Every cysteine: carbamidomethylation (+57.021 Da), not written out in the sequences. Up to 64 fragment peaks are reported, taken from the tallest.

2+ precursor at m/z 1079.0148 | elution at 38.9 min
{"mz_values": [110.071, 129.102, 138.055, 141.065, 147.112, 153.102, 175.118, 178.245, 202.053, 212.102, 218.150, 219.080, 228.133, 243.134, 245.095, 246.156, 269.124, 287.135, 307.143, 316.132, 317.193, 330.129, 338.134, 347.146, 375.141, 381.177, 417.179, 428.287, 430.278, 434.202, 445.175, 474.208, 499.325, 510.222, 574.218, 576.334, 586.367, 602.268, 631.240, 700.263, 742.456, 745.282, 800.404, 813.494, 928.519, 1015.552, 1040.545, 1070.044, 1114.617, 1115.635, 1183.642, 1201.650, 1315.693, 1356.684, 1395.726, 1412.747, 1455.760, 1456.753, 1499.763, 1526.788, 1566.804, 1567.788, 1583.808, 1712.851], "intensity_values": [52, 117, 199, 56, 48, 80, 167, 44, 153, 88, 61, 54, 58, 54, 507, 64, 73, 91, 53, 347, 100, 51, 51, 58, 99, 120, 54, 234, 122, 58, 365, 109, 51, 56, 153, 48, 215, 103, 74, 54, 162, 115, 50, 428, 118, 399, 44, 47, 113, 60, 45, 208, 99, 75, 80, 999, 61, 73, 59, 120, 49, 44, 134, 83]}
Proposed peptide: [+42.0106]-AMAEEGNPNSVSDAGVGVLAAR
Match probability: 0.90
Alternatives: none
Matched intensity: 68% | Bonds covered: 18 of 21 | Measured neutral mass: 2156.015 Da | Order taken from the database: A1-M2, G15-V16, G17-V18
Fragment annotation: {"175.118": "y1+", "212.102": "internal NP", "228.133": "internal AGV", "245.095": "b2+", "246.156": "y2+", "269.124": "internal GNP", "316.132": "b3+", "317.193": "y3+", "330.129": "internal AEE", "417.179": "a4+", "430.278": "y4+", "445.175": "b4+", "574.218": "b5+", "586.367": "y6+", "631.240": "b6+", "742.456": "y8+", "745.282": "b7+", "813.494": "y9+", "928.519": "y10+", "1015.552": "y11+", "1114.617": "y12+", "1183.642": "y13-H2O+", "1201.650": "y13+", "1315.693": "y14+", "1395.726": "y15-NH3+", "1412.747": "y15+", "1526.788": "y16+", "1583.808": "y17+", "1712.851": "y18+"}

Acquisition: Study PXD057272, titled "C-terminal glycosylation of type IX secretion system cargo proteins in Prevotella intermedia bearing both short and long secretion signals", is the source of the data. The sample under study is from Prevotella intermedia ATCC 25611 = DSM 20706. Experimental condition: strain: ATCC 25611; medium: brain-heart infusion and tryptic soy broth with hemin, vitamin K and cysteine; time: 24 h growth. Proteolysis was carried out with trypsin. The mass spectrometer used for acquisition was Orbitrap Fusion Lumos.